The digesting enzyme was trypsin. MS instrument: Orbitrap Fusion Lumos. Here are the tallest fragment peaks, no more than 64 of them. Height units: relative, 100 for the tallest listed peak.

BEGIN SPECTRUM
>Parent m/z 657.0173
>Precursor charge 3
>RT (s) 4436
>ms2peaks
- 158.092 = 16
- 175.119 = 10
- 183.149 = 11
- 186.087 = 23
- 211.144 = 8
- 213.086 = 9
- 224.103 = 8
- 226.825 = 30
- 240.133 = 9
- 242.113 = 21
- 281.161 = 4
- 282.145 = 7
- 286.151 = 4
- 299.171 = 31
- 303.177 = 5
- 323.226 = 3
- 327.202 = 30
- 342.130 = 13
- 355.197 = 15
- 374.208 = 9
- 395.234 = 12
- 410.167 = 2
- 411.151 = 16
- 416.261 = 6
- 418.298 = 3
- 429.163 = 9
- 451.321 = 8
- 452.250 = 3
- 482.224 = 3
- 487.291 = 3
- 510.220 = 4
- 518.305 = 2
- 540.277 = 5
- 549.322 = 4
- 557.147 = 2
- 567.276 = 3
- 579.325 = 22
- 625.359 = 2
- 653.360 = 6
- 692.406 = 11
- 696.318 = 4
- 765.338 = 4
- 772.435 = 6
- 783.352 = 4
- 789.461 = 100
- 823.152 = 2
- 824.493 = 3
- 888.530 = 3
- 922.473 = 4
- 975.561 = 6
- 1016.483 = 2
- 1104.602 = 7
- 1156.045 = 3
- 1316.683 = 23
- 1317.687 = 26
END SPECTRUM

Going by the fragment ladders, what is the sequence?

Precursor m/z 657.0173, charge 3+, neutral mass 1968.030 Da.

Start at 19.018 (water plus a proton) and follow the y series from the C-terminus:
y1 175.119: +156.101 = R
y2 303.177: +128.058 = Q
y3 416.261: +113.084 = L/I
y4 579.325: +163.064 = Y
y5 692.406: +113.081 = L/I
y6 789.461: +97.055 = P
y7 888.530: +99.069 = V
y8 975.561: +87.031 = S
y9 1104.602: +129.041 = E
y11 1316.683: +212.081 = maybe D + P; order not shown
Spacing between the final y ion and MH+: 652.35 = a stretch of undetermined residues

For the b series, read from the N-terminus and start from a proton (1.007):
b2 186.087: +185.080 = maybe A + N, or G + Q; order not shown
b3 299.171: +113.084 = L/I
b 540.277: +241.106 = a stretch of undetermined residues
b 653.360: +113.083 = L/I

So far the sequence reads [185.080]L[241.106]L[212.081]ESVPLYLQR, with masses in place of the unread parts. I and L are not distinguished.

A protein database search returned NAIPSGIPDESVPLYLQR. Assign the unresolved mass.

NA accounts for the 185.080 gap (calc. 185.080).
PSG accounts for the 241.106 gap (calc. 241.106).
PD accounts for the 212.081 gap (calc. 212.080).
Total: 1968.032 Da calculated, 1968.030 Da from the precursor.

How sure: firm, 99%
What each peak is:
175.119,y1
303.177,y2
416.261,y3
579.325,y4
692.406,y5
789.461,y6
395.234,y6++
888.530,y7
975.561,y8
1104.602,y9
1316.683,y11
186.087,b2
299.171,b3
540.277,b6
653.360,b7
286.151,y2-NH3
772.435,y6-NH3
281.161,b3-H2O
282.145,b3-NH3
158.092,a2
183.149,internal IP-CO
211.144,internal IP
213.086,internal PD
224.103,internal PSG-H2O
242.113,internal PSG
342.130,internal PDE
355.197,internal IPSG
374.208,internal PLY
429.163,internal PDES
452.250,internal PSGIP
487.291,internal PLYL
567.276,internal PSGIPD
1317.687,y11 isotope